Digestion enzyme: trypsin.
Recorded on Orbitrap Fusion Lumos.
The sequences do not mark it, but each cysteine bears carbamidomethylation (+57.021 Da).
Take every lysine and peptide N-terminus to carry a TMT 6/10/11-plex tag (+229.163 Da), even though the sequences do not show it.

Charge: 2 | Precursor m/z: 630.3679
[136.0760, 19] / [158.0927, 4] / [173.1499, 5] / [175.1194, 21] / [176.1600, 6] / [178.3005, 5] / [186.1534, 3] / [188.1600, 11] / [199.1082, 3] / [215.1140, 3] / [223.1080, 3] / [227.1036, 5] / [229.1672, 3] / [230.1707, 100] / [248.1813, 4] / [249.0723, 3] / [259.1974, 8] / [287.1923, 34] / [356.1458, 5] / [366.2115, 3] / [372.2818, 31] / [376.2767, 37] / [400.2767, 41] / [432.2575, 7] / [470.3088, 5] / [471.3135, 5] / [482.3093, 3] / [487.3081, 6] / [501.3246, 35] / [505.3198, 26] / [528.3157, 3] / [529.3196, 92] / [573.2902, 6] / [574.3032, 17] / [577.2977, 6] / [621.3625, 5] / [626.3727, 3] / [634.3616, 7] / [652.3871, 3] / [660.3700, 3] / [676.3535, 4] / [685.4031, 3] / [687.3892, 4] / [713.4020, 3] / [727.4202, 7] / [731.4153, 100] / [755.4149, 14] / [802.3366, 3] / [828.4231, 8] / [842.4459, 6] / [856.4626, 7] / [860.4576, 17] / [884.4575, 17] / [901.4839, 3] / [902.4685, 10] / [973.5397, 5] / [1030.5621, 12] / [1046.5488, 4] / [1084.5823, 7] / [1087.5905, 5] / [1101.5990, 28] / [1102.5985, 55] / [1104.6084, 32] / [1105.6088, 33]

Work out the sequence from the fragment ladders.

For precursor m/z 630.3679 and charge 2+: neutral mass 1258.721 Da.

y series, read from the C-terminus, starting from water plus a proton (19.018):
y1 376.2767: +357.2589 = K(+229.16)
y2 505.3198: +129.0431 = E
y3 634.3616: +129.0418 = E
y4 731.4153: +97.0537 = P
y5 860.4576: +129.0423 = E
y6 973.5397: +113.0821 = L/I
Step from the final y ion to the whole peptide (MH+): 286.19 = G with the terminal +229.16

In the b series, reading runs from the N-terminus and begins at a proton (1.007):
b1 287.1923: +286.1850 = G with the terminal +229.16
b2 400.2767: +113.0844 = L/I
b3 529.3196: +129.0429 = E
b4 626.3727: +97.0531 = P
b5 755.4149: +129.0422 = E
b6 884.4575: +129.0426 = E
Gap between the last b ion and the whole peptide (MH+, less water): 357.26 = K(+229.16)

Sequence matched: GLEPEEK (theoretical mass 1258.717 Da). The steps do not tell L from I, so the letters chosen there are not shown by the ladders.

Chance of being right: 99%
Matched peaks: y1 376.2767; y2 505.3198; y3 634.3616; y4 731.4153; y4²⁺ 366.2115; y5 860.4576; y6 973.5397; b1 287.1923; b2 400.2767; b3 529.3196; b4 626.3727; b5 755.4149; b6 884.4575; y2-H2O 487.3081; y4-H2O 713.4020; y5-H2O 842.4459; a1 259.1974; a2 372.2818; a3 501.3246; a5 727.4202; a6 856.4626; parent-H2O²⁺ 621.3625; EP-CO internal 199.1082; EP internal 227.1036; EPE internal 356.1458; tag ion 230.1707